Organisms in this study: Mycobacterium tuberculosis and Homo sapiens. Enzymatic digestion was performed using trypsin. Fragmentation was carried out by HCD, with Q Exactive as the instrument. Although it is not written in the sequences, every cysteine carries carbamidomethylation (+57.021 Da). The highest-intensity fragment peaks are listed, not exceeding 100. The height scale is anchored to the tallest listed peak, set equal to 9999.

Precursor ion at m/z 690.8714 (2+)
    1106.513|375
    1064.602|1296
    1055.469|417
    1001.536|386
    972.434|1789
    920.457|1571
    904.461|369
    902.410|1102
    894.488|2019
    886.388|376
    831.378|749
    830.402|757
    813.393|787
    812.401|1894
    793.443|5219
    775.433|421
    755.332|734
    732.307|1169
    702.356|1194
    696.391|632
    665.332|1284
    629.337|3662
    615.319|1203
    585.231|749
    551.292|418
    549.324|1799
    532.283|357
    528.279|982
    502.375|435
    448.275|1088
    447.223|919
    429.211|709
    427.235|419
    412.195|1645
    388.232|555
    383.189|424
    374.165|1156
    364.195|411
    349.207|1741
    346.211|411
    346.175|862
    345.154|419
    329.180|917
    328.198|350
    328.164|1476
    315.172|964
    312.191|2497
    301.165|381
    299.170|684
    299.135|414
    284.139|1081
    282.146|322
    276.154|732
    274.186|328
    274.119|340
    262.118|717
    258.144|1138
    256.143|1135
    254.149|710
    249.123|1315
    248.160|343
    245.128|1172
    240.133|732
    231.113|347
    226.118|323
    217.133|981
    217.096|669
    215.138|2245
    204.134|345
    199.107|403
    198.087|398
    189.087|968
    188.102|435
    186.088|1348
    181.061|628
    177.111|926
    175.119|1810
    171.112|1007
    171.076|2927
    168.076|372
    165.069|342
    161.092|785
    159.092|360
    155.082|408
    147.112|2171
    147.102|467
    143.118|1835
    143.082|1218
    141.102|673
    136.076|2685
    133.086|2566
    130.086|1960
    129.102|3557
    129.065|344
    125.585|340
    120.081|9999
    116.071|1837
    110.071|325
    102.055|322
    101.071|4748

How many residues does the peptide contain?
It has 13 residues.

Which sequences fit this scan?
STQGLTPFTVTTK (prob. 0.99)

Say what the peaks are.
101.071: immonium Q | 120.081: immonium F | 129.102: y1-H2O | 130.086: y1-NH3 | 147.112: y1 | 161.092: a2 | 171.076: b2-H2O | 189.087: b2 | 248.160: y2 | 299.135: b3-H2O | 299.170: int(QGL) | 312.191: int(LTP) | 328.164: int(TPF-H2O) | 346.175: int(TPF) | 349.207: y3 | 374.165: b4 | 447.223: int(TPFT) | 448.275: y4 | 549.324: y5 | 696.391: y6 | 775.433: y7-H2O | 793.443: y7 | 894.488: y8 | 1064.602: y10